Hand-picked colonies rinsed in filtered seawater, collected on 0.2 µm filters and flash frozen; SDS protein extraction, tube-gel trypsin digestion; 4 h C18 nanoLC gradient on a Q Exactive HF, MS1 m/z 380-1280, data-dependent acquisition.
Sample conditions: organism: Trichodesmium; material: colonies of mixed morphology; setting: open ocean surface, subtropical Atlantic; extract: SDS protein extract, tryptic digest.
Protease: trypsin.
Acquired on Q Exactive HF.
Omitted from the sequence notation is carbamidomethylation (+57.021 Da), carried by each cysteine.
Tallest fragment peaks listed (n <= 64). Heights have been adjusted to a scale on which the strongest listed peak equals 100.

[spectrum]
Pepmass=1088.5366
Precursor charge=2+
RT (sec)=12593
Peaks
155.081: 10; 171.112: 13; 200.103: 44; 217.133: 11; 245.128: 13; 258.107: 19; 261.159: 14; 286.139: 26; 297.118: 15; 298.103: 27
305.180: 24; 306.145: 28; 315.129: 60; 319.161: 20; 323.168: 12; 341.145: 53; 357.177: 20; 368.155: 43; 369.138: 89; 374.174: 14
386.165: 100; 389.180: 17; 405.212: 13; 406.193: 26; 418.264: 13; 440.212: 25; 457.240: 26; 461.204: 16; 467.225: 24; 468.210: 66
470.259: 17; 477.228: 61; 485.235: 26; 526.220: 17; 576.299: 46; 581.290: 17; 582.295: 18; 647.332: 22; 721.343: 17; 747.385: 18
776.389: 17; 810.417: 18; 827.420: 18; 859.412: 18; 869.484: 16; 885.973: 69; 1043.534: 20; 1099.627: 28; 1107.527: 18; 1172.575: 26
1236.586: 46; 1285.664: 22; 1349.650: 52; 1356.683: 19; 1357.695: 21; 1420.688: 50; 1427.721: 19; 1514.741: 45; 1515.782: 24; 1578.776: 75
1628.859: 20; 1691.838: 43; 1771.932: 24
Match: QADAVLSAALEAIM[Oxidation]EAVASGDK - 90%
Calculated monoisotopic mass: 2175.0729 Da
Error: -6.6 ppm
Observed mass: 2175.059 Da
Order taken from the database: Q1-A2, S7-A8, A12-M14, G20-K22
Peak annotations: [(386.17, "b4"), (369.14, "b4-NH3"), (1578.78, "y16"), (468.21, "b5-NH3"), (477.23, "y5"), (315.13, "b3"), (1349.65, "y13"), (1420.69, "y14"), (1236.59, "y12"), (576.30, "y6"), (200.10, "b2"), (1691.84, "y17"), (368.16, "b4-H2O"), (298.10, "b3-NH3"), (485.24, "b5"), (406.19, "y4"), (457.24, "a5"), (1172.58, "y12-CH4SO"), (286.14, "internal DAV"), (467.23, "b5-H2O"), (1285.66, "y13-CH4SO"), (647.33, "y7"), (319.16, "y3"), (357.18, "internal ADAV"), (1043.53, "y11-CH4SO"), (258.11, "internal ADA"), (1107.53, "y11"), (859.41, "y9-CH4SO"), (827.42, "b9"), (581.29, "b6-NH3"), (776.39, "y8"), (461.20, "internal EAIM[Oxidation]"), (297.12, "b3-H2O"), (171.11, "internal AV")]